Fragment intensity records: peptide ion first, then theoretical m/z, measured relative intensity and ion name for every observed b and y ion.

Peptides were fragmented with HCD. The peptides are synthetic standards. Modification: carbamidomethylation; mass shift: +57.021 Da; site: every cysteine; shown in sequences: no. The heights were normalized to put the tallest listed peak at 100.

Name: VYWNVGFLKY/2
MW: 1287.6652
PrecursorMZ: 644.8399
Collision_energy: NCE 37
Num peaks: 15
182.081 13 y1
263.139 37 b2
310.176 100 y2
423.260 24 y3
449.218 6 b3
563.261 9 b4
570.329 8 y4
627.350 26 y5
662.330 2 b5
719.351 1 b6
726.419 15 y6
840.461 21 y7
866.420 1 b7
1026.541 23 y8
1189.604 5 y9

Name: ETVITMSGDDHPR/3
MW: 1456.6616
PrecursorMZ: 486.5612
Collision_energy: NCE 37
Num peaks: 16
175.119 17 y1
205.119 2 y3^2
231.098 7 b2
262.632 3 y4^2
272.172 38 y2
348.657 5 y6^2
392.173 18 y7^2
409.231 60 y3
457.693 7 y8^2
508.217 4 y9^2
524.258 24 y4
639.284 7 y5
696.306 27 y6
783.338 100 y7
914.378 22 y8
1015.426 18 y9

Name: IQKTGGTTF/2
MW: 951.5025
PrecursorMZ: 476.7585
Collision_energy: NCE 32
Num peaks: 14
166.086 84 y1
242.150 30 b2
267.134 36 y2
368.182 2 y3
370.245 2 b3
394.219 3 b8^2
471.293 4 b4
482.225 2 y5
583.272 11 y6
585.336 3 b6
686.383 10 b7
711.367 100 y7
787.431 7 b8
839.426 42 y8

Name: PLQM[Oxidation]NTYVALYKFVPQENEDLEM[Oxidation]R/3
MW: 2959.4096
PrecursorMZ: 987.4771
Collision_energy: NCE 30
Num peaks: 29
175.119 7 y1
211.144 9 b2
322.154 6 y2
339.203 17 b3
486.238 7 b4
564.281 10 y4
600.281 4 b5
638.777 27 y10^2
701.329 6 b6
793.408 30 b13^2
825.893 5 y13^2
842.942 11 b14^2
864.392 9 b7
922.393 4 y7
963.460 12 b8
999.485 5 y16^2
1034.498 23 b9
1051.436 7 y8
1130.551 15 y18^2
1147.582 16 b10
1179.495 5 y9
1181.075 4 y19^2
1199.075 12 b20^2
1238.097 5 y20^2
1276.547 100 y10
1310.645 11 b11
1311.614 20 y21^2
1375.616 15 y11
1522.684 15 y12

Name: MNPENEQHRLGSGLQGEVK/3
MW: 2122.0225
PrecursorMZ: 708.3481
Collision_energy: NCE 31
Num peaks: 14
147.113 11 y1
246.091 22 b2
246.181 13 y2
432.245 3 y4
572.328 5 y11^2
640.857 6 y12^2
704.886 6 y13^2
769.408 8 y14^2
826.429 28 y15^2
874.910 2 b16^2
890.950 15 y16^2
939.477 100 y17^2
996.498 6 y18^2
1280.707 2 y12